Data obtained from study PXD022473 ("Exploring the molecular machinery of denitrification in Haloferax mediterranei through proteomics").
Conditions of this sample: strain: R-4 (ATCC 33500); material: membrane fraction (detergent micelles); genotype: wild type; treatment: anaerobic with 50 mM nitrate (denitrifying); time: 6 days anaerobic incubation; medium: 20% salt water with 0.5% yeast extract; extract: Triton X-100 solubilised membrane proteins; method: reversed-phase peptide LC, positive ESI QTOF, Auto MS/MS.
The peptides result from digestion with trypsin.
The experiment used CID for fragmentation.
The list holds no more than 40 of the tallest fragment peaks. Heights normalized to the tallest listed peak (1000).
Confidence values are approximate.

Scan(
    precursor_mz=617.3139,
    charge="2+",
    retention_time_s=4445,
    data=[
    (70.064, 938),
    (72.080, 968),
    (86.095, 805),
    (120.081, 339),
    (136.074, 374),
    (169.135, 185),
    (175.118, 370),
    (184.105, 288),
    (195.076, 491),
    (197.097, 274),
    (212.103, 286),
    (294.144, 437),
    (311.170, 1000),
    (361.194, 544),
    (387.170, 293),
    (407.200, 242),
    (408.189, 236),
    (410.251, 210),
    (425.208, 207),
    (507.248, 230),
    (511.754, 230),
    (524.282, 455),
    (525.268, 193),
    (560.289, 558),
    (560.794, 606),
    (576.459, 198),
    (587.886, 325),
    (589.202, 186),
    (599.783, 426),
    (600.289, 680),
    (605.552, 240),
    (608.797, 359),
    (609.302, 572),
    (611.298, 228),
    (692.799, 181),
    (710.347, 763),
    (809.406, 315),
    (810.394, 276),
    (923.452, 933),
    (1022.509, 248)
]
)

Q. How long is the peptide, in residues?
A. Residues: 9.

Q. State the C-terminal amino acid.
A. R, that is, arginine.

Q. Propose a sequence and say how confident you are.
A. NPVNVWYWR, probability 99%

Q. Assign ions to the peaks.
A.
175.12	y1
361.19	y2
710.35	y4
809.41	y5
923.45	y6
1022.51	y7
511.75	y7^2
560.29	y8^2
212.10	b2
311.17	b3
425.21	b4
524.28	b5
195.08	b2-NH3
294.14	b3-NH3
407.20	b4-H2O
408.19	b4-NH3
507.25	b5-NH3
184.11	a2
608.80	prec-NH3^2
70.06	imm(P)
72.08	imm(V)
136.07	imm(Y)
560.79	y8^2 isotope

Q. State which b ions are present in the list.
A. b2, b3, b4 and b5.